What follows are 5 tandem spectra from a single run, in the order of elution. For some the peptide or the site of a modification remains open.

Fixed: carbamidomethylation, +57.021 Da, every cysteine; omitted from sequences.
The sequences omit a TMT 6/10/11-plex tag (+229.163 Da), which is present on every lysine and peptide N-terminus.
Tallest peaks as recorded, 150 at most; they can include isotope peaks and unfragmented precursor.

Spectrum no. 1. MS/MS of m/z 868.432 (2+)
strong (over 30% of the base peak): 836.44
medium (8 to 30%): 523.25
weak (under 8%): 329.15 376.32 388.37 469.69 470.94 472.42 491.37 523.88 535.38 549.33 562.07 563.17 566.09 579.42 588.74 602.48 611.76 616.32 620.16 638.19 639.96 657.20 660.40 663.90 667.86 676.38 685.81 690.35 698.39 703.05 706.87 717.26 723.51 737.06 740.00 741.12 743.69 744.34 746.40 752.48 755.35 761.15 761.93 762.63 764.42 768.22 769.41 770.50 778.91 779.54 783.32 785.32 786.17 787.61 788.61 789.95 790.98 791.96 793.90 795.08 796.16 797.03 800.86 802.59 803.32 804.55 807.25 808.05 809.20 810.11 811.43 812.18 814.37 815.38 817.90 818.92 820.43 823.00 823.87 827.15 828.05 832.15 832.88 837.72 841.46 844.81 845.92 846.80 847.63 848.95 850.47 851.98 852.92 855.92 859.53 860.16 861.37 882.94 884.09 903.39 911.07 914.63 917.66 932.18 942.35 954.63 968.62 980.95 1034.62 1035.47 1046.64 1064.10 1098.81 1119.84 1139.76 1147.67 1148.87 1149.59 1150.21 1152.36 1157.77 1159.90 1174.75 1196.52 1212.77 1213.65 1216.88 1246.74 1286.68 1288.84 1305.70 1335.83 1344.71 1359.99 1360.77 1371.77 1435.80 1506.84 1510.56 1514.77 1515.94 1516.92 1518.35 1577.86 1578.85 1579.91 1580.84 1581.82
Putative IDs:
- AM(+15.99)NQNYMDFK (prob. 0.60)
- AMNQNYM(+15.99)DFK (prob. 0.25)
Localization is not certain.
Identified fragments, assuming the first: y2 = 523.25; b8 = 1213.65; parent-18(2+) = 859.53

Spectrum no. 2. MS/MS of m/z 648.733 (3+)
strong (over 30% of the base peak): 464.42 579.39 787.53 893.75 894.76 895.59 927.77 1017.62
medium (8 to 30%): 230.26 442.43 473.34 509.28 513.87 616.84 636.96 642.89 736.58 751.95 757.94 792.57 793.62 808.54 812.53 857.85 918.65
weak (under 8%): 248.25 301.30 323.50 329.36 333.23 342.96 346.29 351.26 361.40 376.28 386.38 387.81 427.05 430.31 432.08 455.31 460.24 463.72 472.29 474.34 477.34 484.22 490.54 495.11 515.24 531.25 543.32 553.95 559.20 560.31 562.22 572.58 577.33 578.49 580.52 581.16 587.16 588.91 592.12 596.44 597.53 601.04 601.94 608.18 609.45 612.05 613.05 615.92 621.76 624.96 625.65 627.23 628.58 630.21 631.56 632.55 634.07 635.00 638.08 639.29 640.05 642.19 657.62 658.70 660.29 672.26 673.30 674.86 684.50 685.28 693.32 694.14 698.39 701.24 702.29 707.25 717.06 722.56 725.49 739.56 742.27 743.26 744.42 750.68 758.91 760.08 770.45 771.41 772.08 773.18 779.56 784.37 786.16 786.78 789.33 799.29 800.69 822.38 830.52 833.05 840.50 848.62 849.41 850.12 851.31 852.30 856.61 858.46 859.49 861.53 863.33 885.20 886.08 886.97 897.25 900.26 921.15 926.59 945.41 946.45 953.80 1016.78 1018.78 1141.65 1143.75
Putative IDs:
- VITEDMVPKPK (prob. 0.99)
Identified fragments: y1 = 376.28; y2 = 473.34; y4 = 927.77; y4(2+) = 464.42; y5(2+) = 513.87; y6(2+) = 579.39; y7(2+) = 636.96; y9(2+) = 751.95; y10(2+) = 808.54; b1 = 329.36; b2 = 442.43; b5 = 787.53; b6 = 918.65; b7 = 1017.62; b7(2+) = 509.28; b9(2+) = 736.58; a1 = 301.30; parent-18(3+) = 642.89; y2+i = 474.34; b7+i = 1018.78

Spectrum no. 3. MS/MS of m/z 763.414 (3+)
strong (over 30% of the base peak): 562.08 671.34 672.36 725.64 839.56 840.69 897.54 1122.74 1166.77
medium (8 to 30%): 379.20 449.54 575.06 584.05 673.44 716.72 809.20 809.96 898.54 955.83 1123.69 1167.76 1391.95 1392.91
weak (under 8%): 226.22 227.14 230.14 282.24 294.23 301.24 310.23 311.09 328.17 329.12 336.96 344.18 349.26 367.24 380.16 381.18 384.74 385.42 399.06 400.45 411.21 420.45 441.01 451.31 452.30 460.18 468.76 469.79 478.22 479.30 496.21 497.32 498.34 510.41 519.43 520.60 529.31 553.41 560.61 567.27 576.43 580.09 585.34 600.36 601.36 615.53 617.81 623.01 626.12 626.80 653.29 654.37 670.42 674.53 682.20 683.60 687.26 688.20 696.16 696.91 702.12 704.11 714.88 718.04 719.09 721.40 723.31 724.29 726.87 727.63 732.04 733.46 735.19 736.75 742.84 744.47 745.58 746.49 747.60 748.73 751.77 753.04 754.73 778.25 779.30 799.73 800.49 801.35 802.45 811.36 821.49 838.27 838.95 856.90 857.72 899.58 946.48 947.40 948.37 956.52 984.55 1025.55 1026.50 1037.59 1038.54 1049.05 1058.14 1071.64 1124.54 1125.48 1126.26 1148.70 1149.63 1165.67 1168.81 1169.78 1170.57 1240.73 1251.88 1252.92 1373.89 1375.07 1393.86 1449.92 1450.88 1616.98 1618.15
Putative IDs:
- AVEAAPAPTEPQPQPPVGFR (prob. 0.99)
Identified fragments: y3 = 379.20; y4 = 478.22; y6 = 672.36; y8 = 897.54; y8(2+) = 449.54; y10 = 1122.74; y10(2+) = 562.08; y13 = 1449.92; y13(2+) = 725.64; b3 = 529.31; b4 = 600.36; b5 = 671.34; b7 = 839.56; b9 = 1037.59; b10 = 1166.77; b10(2+) = 584.05; b12 = 1391.95; b14 = 1616.98; b14(2+) = 809.20; b15(2+) = 857.72; b17(2+) = 955.83; b10-18(2+) = 575.06; y13-18(2+) or y13-17(2+) = 716.72; y3+i = 380.16; y4+i = 479.30; b4+i = 601.36; y6+i = 673.44; b7+i = 840.69; y8+i = 898.54; b9+i = 1038.54; y10+i = 1123.69; b10+i = 1167.76; b12+i = 1392.91

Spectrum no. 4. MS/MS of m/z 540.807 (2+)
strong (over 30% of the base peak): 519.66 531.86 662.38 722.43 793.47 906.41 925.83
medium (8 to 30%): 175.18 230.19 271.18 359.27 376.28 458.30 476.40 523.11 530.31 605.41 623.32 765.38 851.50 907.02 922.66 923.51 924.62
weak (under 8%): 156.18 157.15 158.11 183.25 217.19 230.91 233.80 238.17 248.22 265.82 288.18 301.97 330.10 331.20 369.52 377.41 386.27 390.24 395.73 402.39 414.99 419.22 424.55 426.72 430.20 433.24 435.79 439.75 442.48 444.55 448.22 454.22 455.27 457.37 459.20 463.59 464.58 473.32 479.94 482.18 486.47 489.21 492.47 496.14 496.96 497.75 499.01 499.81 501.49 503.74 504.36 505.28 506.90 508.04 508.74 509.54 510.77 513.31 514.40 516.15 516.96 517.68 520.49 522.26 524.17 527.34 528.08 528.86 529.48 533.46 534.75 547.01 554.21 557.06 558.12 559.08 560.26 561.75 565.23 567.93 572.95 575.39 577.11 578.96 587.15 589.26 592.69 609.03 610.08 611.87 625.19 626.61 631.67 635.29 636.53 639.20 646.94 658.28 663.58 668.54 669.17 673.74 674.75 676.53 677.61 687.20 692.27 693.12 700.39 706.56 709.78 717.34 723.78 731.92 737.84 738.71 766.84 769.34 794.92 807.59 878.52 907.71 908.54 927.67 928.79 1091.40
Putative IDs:
- EVFGMLR (prob. 0.98)
Identified fragments: y1 = 175.18; y2 = 288.18; y4 = 476.40; y5 = 623.32; y6 = 722.43; b1 = 359.27; b2 = 458.30; b3 = 605.41; b4 = 662.38; b5 = 793.47; b6 = 906.41; y1-17 = 158.11; y2-17 = 271.18; parent-18(2+) = 531.86; b4+i = 663.58

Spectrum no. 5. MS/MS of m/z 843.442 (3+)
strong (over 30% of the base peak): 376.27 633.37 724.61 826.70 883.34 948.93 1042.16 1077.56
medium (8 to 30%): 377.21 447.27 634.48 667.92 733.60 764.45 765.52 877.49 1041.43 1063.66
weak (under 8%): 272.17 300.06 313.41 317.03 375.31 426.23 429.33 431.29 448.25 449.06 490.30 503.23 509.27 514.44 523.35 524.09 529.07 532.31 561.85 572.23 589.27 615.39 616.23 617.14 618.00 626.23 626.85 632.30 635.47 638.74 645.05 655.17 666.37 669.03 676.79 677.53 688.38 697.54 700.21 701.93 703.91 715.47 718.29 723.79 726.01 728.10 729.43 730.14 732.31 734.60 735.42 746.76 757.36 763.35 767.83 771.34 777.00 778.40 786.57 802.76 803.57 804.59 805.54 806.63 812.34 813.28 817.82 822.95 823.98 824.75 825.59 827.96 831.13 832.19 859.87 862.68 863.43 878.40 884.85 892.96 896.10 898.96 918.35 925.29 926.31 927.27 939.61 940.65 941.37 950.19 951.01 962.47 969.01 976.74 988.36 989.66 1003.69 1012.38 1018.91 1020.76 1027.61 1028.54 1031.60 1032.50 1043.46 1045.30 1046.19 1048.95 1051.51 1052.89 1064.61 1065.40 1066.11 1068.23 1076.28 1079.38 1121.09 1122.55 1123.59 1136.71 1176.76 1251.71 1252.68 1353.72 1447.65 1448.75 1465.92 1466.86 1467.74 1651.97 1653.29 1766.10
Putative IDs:
- ATTYCPQAETLWLMWAK (prob. 0.99)
Identified fragments: y1 = 376.27; y2 = 447.27; y3 = 633.37; y4 = 764.45; y5 = 877.49; y6 = 1063.66; y6(2+) = 532.31; y7 = 1176.76; b7 = 1051.51; b8 = 1122.55; b8(2+) = 561.85; b9 = 1251.71; b10(2+) = 676.79; b11(2+) = 733.60; b12(2+) = 826.70; b13(2+) = 883.34; b14(2+) = 948.93; b15(2+) = 1041.43; y2-18 = 429.33; y3-18 = 615.39; b10-18(2+) = 667.92; b11-18(2+) = 724.61; b16-18(2+) = 1068.23; y1+i = 377.21; y2+i = 448.25; y3+i = 634.48; y4+i = 765.52; y5+i = 878.40; y6+i = 1064.61; b8+i = 1123.59; b9+i = 1252.68

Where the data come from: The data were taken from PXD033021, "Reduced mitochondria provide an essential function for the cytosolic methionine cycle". Taxon: Paratrimastix pyriformis. Sample conditions: material: cells; tmt channels: differential centrifugation subcellular fractions (LOPIT). Protease for the digest: trypsin. Spectra from Orbitrap Fusion, fragmentation method CID. Expect fragment mass errors of up to 0.5 m/z.